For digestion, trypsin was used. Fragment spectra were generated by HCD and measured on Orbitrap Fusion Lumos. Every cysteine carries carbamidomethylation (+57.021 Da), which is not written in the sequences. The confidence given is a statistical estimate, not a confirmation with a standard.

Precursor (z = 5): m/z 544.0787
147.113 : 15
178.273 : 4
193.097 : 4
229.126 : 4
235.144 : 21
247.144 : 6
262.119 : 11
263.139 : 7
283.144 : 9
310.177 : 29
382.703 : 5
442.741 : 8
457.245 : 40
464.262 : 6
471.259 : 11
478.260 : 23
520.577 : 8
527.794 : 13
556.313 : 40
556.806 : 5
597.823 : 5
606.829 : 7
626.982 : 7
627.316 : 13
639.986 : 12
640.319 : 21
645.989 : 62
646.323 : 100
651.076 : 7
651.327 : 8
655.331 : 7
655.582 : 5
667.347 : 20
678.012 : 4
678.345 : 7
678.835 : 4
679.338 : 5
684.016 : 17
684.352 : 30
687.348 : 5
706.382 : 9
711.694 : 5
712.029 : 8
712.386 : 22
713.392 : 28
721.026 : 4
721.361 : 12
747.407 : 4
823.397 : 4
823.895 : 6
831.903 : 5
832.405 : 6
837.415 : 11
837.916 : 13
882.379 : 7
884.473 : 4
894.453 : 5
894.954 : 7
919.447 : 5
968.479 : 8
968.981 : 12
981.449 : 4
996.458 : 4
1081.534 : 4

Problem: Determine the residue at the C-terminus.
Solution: Lysine, written K.

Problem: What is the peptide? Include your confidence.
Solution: VYNTLRHAVGTMYRSEGPQVFYK
Probability: 99%

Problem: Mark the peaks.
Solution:
147.11: y1
310.18: y2
457.25: y3
229.13: y3 2+
556.31: y4
687.35: y11 2+
831.90: y14 2+
263.14: b2
884.47: b7
442.74: b7 2+
478.26: b8 2+
527.79: b9 2+
606.83: b11 2+
626.98: b16 3+
968.48: b17 2+
645.99: b17 3+
678.35: b18 3+
721.03: b19 3+
667.35: y5-NH3
382.70: y6-NH3 2+
678.84: y11-NH3 2+
823.40: y14-NH3 2+
597.82: b11-H2O 2+
235.14: a2
247.14: int(VF)
627.32: b16 3+ M+1
646.32: b17 3+ M+1
679.34: y11-NH3 2+ M+1
823.90: y14-NH3 2+ M+1
832.41: y14 2+ M+1
968.98: b17 2+ M+1

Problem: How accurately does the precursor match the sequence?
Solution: Since the calculated m/z is 544.0791, the error works out to -0.7 ppm.

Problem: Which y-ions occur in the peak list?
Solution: y1, y2, y3, y4, y11 and y14.

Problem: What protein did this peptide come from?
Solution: Mitochondrial thiamine pyrophosphate carrier (SLC25A19, Q9HC21, Homo sapiens), residues 154 to 176.